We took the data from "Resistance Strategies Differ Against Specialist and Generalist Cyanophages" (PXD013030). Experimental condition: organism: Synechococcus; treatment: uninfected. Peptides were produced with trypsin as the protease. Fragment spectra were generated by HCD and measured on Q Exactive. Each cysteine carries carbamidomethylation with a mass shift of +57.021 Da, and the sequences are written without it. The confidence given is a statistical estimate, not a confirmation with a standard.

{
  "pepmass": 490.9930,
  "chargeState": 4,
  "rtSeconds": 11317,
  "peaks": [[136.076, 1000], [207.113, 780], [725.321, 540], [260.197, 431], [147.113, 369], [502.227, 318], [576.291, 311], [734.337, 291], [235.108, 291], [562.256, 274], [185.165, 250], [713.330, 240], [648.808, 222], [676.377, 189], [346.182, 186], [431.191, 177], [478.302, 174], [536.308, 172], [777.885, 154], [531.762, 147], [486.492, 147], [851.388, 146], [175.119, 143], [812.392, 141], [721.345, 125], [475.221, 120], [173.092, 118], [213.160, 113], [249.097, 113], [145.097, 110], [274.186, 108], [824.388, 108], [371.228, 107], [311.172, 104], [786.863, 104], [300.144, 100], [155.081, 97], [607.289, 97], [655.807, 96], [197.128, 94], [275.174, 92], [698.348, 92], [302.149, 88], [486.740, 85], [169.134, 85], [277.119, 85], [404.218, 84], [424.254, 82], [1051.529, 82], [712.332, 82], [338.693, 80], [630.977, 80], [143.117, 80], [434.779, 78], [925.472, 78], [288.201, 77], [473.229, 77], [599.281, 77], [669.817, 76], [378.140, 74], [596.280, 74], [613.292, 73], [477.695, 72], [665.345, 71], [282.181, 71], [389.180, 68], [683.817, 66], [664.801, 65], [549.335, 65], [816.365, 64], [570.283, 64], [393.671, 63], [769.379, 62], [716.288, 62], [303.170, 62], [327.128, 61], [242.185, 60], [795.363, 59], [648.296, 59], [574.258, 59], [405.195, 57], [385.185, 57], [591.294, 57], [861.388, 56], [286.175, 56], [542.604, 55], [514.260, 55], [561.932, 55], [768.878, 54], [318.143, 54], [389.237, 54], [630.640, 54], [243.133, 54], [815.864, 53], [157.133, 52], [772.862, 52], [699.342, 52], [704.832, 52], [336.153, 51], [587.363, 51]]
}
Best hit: no reliable match